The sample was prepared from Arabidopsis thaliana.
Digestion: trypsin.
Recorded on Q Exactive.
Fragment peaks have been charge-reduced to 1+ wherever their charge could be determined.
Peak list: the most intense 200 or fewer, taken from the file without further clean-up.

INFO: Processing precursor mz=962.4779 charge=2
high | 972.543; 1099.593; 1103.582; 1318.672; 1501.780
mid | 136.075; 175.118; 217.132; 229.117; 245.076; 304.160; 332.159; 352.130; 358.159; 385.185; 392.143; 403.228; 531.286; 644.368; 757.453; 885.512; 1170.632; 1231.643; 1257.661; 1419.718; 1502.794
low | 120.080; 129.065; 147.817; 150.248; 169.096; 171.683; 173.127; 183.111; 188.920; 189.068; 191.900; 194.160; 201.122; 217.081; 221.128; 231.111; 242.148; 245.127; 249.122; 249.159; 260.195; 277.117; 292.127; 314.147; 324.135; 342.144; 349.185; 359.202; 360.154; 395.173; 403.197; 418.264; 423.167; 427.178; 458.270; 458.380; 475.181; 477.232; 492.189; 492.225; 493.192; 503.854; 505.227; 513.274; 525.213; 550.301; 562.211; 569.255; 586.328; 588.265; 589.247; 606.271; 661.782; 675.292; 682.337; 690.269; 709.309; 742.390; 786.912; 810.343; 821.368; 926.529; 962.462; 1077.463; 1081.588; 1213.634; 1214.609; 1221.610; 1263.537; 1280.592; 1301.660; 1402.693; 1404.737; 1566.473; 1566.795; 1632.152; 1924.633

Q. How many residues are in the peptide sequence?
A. Peptide length = 16 residues.

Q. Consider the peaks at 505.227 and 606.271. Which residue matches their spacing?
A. Subtraction gives 101.044, which matches the residue mass of threonine (T) (101.048).

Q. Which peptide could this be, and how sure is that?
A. IDEFTSQMSQLLQVER (prob. 99%)

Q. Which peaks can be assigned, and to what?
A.
- 1103.582: y9
- 972.543: y8
- 1318.672: y11
- 1419.718: y12
- 531.286: y4
- 1231.643: y10
- 644.368: y5
- 757.453: y6
- 358.159: b3
- 229.117: b2
- 403.228: y3
- 304.160: y2
- 885.512: y7
- 175.118: y1
- 392.143: internal DEF
- 245.076: internal DE
- 120.080: F immonium
- 249.122: internal FT
- 1566.795: y13
- 477.232: a4
- 493.192: internal DEFT
- 505.227: b4
- 277.117: internal EF
- 821.368: b7
- 1214.609: y10-NH3
- 588.265: b5-H2O
- 1402.693: y12-NH3
- 675.292: b6-H2O
- 231.111: internal FT-H2O
- 1213.634: y10-H2O
- 513.274: y4-H2O
- 606.271: b5
- 201.122: a2
- 242.148: internal QL
- 217.081: internal DE-CO
- 221.128: internal FT-CO

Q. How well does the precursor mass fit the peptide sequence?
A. The calculated m/z equals 962.4777; accordingly, the error equals +0.2 ppm.

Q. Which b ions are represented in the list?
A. b2, b3, b4, b5 and b7.

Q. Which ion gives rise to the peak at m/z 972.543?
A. For m/z 972.543, the assignment is y8: the last 8 residues (SQLLQVER), charge 1+.

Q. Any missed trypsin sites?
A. No missed sites.